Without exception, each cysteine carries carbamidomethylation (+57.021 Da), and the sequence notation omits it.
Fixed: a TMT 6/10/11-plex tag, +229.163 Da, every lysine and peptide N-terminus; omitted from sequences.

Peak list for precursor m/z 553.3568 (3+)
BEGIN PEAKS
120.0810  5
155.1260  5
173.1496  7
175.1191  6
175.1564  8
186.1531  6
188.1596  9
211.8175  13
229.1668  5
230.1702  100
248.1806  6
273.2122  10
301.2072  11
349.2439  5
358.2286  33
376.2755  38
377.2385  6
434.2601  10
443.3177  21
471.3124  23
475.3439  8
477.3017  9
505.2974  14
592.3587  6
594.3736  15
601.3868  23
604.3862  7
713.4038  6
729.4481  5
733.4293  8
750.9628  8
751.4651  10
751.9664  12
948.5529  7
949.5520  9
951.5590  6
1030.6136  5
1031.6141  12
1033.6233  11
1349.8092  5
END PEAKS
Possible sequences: {"AGIPKEEVK": "strong, 90%"}
Mods: only the fixed ones
Formula: C67[13C]12H135N14[15N]3O20
Precursor error: +6.2 ppm
Share of listed intensity explained: 56%
Bonds covered: 7 of 8
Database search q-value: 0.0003
Precursor neutral mass: 1657.049 Da
Peak identities:
230.1702	intact tag
273.2122	a1
301.2072	b1
358.2286	b2
376.2755	y1
443.3177	a3
471.3124	b3
475.3439	y2
592.3587	b7++
594.3736	y6++
604.3862	y3
713.4038	int. PKEE
733.4293	y4

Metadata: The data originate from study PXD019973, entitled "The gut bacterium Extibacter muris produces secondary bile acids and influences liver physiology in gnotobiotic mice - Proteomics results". organism=Mus musculus. Mice were colonized from birth with the minimal microbiota Oligo-MM with or without Extibacter muris and fed a low-fat or high-fat diet for eight weeks. Liver proteomes were measured by TMT-labelled untargeted proteomics to assess the effect of E. muris colonization. Experimental condition: material: liver. For digestion, trypsin was used. MS instrument: Q Exactive HF.